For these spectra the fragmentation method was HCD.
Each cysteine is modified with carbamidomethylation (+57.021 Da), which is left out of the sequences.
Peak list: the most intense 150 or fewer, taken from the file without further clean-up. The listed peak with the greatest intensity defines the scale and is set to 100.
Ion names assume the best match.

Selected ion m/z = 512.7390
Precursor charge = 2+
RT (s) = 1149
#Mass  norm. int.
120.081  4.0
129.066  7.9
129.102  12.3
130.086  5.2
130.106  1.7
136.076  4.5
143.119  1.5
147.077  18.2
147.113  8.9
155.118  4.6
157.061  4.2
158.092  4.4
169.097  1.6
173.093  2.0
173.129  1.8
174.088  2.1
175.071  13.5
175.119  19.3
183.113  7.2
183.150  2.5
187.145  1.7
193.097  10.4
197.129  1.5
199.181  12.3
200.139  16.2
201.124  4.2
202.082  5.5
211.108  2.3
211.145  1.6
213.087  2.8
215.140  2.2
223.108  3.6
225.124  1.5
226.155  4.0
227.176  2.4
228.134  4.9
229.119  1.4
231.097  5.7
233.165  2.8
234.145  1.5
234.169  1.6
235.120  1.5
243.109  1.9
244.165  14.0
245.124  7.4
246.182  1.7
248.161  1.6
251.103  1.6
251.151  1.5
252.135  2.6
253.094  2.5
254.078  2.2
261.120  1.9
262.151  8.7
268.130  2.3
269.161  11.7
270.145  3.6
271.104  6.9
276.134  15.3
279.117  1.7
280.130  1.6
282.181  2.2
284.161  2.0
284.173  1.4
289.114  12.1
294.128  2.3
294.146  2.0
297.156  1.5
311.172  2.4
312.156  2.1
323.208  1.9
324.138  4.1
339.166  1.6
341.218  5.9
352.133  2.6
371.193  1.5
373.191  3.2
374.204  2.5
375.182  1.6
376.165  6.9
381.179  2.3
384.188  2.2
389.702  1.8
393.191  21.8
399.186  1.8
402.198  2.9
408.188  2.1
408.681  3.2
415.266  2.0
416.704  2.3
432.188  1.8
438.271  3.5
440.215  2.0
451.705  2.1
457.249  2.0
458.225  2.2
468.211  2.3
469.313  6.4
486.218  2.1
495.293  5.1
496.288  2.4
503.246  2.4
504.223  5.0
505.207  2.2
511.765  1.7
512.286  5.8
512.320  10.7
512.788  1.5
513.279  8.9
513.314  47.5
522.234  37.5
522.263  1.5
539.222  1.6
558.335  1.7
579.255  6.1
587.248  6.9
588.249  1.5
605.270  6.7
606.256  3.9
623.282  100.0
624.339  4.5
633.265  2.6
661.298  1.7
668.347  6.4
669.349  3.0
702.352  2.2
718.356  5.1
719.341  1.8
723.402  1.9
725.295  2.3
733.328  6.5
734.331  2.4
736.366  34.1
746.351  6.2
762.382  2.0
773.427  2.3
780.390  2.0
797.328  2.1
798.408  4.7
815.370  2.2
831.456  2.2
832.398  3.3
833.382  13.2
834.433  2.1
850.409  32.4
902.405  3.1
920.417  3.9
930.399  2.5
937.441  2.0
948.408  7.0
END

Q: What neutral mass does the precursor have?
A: The m/z less the proton mass (1.00728), all multiplied by 2, is 1023.463 Da.

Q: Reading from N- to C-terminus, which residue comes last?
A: R (arginine).

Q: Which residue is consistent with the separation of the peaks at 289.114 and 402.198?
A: The two peaks differ by 113.084; this matches leucine or isoleucine (L/I), residue mass 113.084.

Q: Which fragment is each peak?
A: {"623.282": "y5", "522.234": "y4", "736.366": "y6", "850.409": "y7", "393.191": "y3", "175.119": "y1", "147.077": "a2", "200.139": "internal NL-28", "175.071": "b2", "833.382": "y7-17", "289.114": "b3", "262.151": "y2", "245.124": "y2-17", "376.165": "y3-17", "271.104": "b3-18", "605.270": "y5-18", "231.097": "internal TE", "202.082": "internal SN", "718.356": "y6-18", "504.223": "precursor-17^2", "228.134": "internal NL", "158.092": "y1-17", "157.061": "b2-18", "920.417": "y8-17", "606.256": "y5-17", "832.398": "y7-18", "402.198": "b4", "213.087": "internal TE-18", "374.204": "a4", "503.246": "b5", "416.704": "y7-18^2", "215.140": "internal LT", "384.188": "b4-18", "458.225": "internal NLTE", "505.207": "y4-17", "486.218": "b5-17", "174.088": "internal SN-28", "937.441": "y8", "261.120": "a3", "719.341": "y6-17", "187.145": "internal LT-28", "375.182": "y3-18", "197.129": "internal LT-18"}

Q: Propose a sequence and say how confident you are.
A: SSNLTEMSR - 99%

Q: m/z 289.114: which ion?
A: The peak at m/z 289.114 is the ion b3, which here means the first 3 residues (SSN), charge 1+.

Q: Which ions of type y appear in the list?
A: y1, y2, y3, y4, y5, y6, y7 and y8.

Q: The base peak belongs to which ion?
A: m/z 623.282 represents y5, namely the last 5 residues (TEMSR), charge 1+.

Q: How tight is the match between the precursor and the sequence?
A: Computed m/z 512.7400, giving -2.0 ppm error.